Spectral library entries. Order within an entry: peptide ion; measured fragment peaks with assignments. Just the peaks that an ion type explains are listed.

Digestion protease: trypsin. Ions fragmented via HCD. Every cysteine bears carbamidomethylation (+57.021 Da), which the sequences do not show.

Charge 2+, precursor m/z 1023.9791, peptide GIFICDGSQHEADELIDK
-----
143.12;18.4% (a2)
147.11;27.2% (y1)
171.11;19.4% (b2)
233.17;26.0% (internal-IF-28)
244.13;8.7% (y2-18)
261.16;8.2% (internal-IF)
262.14;66.4% (y2)
276.07;5.9% (internal-CD)
318.18;100.0% (b3)
375.23;29.5% (y3)
403.27;8.0% (a4)
421.19;5.6% (internal-FIC)
431.27;11.7% (b4)
453.17;7.1% (internal-HEAD)
488.31;16.4% (y4)
536.21;5.4% (internal-FICD)
617.35;14.4% (y5)
671.32;7.2% (y12^2)
732.37;8.9% (y6)
803.42;14.6% (y7)
808.85;13.3% (y14^2)
865.39;13.4% (y15^2)
932.46;11.8% (y8)
933.46;11.9% (y8+i)
938.93;19.8% (y16^2)
1069.52;27.3% (y9)
1115.50;10.5% (b10)
1180.55;9.4% (y10-17)
1341.63;24.7% (y12)
1430.59;7.9% (b13)
1456.66;15.9% (y13)
1457.65;18.5% (y13+i)
1559.65;12.0% (b14)
1599.67;12.1% (y14-17)
1616.69;34.6% (y14)
1672.74;13.3% (b15)
1729.77;7.1% (y15)
1730.77;9.9% (y15+i)
1785.83;9.1% (b16)
-----
Est. probability: 0.99

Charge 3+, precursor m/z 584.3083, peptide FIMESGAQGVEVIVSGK
-----
129.10;41.3% (y1-18)
130.09;8.3% (y1-17)
147.11;20.5% (y1)
157.10;10.9% (internal-GV)
185.17;20.8% (internal-VI-28)
186.12;9.1% (y2-18)
187.11;7.8% (y2-17)
201.12;23.4% (internal-VE-28)
204.13;27.2% (y2)
213.16;14.3% (internal-VI)
216.10;9.8% (internal-SGA)
229.12;35.0% (internal-VE)
233.10;11.4% (internal-ME-28)
233.17;87.0% (a2)
261.09;24.7% (internal-ME)
261.16;40.6% (b2)
286.14;12.7% (internal-GVE)
291.17;100.0% (y3)
324.19;7.8% (internal-EVI-18)
328.19;9.4% (internal-VEV)
342.20;18.8% (internal-EVI)
344.16;10.5% (internal-SGAQ)
385.21;13.6% (internal-GVEV)
390.24;75.0% (y4)
441.27;8.4% (internal-VEVI)
499.29;9.5% (y10-18^2)
503.32;59.0% (y5)
602.39;47.6% (y6)
665.30;15.8% (b6)
713.42;12.6% (y7-18)
731.43;99.5% (y7)
830.50;12.8% (y8)
887.52;49.4% (y9)
921.41;17.7% (b9)
-----
Est. probability: 0.99

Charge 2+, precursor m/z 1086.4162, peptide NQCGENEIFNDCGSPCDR
-----
175.12;39.1% (y1)
226.08;24.2% (b2-17)
243.11;43.9% (b2)
347.10;10.0% (internal-CGE)
403.14;22.3% (b3)
461.15;9.5% (internal-CGEN)
530.21;16.6% (y4-17)
547.23;100.0% (y4)
589.20;11.9% (b5)
634.26;15.0% (y5)
691.28;22.9% (y6)
703.25;12.1% (b6)
815.26;20.9% (b7-17)
832.28;14.5% (b7)
851.31;40.8% (y7)
966.35;26.2% (y8)
1080.38;54.6% (y9)
1209.43;10.7% (y10-18)
1210.44;14.6% (y10-17)
1227.46;91.2% (y10)
1340.55;33.7% (y11)
1469.58;24.8% (y12)
1583.61;29.0% (y13)
1769.68;32.4% (y15)
-----
Est. probability: 0.99

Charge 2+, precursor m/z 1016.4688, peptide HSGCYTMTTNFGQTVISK
-----
147.11;31.8% (y1)
201.12;27.5% (internal-TV)
216.14;14.8% (y2-18)
225.10;90.4% (b2)
234.15;100.0% (y2)
347.23;64.4% (y3)
446.30;21.0% (y4)
547.35;36.7% (y5)
577.22;33.3% (b10^2)
605.21;34.4% (b5)
650.76;24.4% (b11^2)
688.26;39.6% (b6-18)
706.26;22.3% (b6)
732.43;34.7% (y7)
784.82;52.0% (b14-18^2)
837.31;35.0% (b7)
920.33;24.5% (b8-18)
938.37;24.3% (b8)
1007.46;35.8% (prec-18^2)
1007.96;50.5% (prec-17^2)
1153.43;32.6% (b10)
1195.63;29.2% (y11)
1300.51;43.9% (b11)
-----
Est. probability: 0.99

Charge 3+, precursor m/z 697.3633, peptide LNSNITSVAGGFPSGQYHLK
-----
147.11;10.7% (y1)
187.11;7.8% (internal-SV)
197.13;5.3% (internal-IT-18)
200.14;10.0% (a2)
202.08;13.8% (internal-NS)
211.11;9.6% (b2-17)
215.14;4.9% (internal-IT)
228.13;22.4% (b2)
251.15;5.6% (internal-HL)
260.20;6.5% (y2)
301.13;5.4% (internal-YH)
315.17;9.9% (b3)
316.13;4.8% (internal-NSN)
370.17;5.5% (internal-PSGQ)
397.26;13.2% (y3)
411.20;5.1% (b4-18)
412.18;8.8% (b4-17)
429.21;9.0% (b4)
465.25;40.0% (y8^2)
525.27;4.5% (b5-17)
533.24;5.0% (internal-PSGQY)
542.30;8.6% (b5)
560.32;8.4% (y4)
670.29;17.8% (internal-PSGQYH)
712.36;5.7% (b7-18)
745.40;16.7% (y6)
812.42;5.1% (b8-17)
832.43;26.8% (y7)
911.48;7.9% (y8-18)
929.49;100.0% (y8)
1076.55;7.4% (y9)
1133.57;7.4% (y10)
1190.60;26.1% (y11)
1261.63;23.3% (y12)
-----
Est. probability: 0.99

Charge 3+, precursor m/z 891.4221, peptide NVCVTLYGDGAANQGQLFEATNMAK
-----
186.09;16.0% (internal-AN)
186.12;62.5% (a2)
214.12;33.2% (b2)
218.15;24.2% (y2)
232.11;19.5% (internal-VC-28)
243.11;18.8% (internal-NQ)
260.11;25.7% (internal-VC)
277.12;10.4% (internal-FE)
314.15;11.0% (internal-ANQ)
343.14;30.6% (internal-CVT-18)
349.19;14.3% (y3)
361.15;17.6% (internal-CVT)
374.15;64.7% (b3)
418.17;9.6% (internal-ATNM)
463.23;30.1% (y4)
473.22;14.5% (b4)
556.26;20.5% (b5-18)
564.28;34.3% (y5)
574.27;13.8% (b5)
635.32;56.7% (y6)
669.34;16.5% (y12^2)
670.33;11.6% (b6-17)
687.35;15.6% (b6)
764.36;67.8% (y7)
850.41;22.1% (b7)
911.43;100.0% (y8)
1024.51;62.8% (y9)
1152.57;18.2% (y10)
1192.58;11.5% (y11-17)
1209.60;59.2% (y11)
1320.63;18.0% (y12-17)
1337.65;15.2% (y12)
1451.69;16.1% (y13)
1522.74;15.3% (y14)
-----
Est. probability: 0.99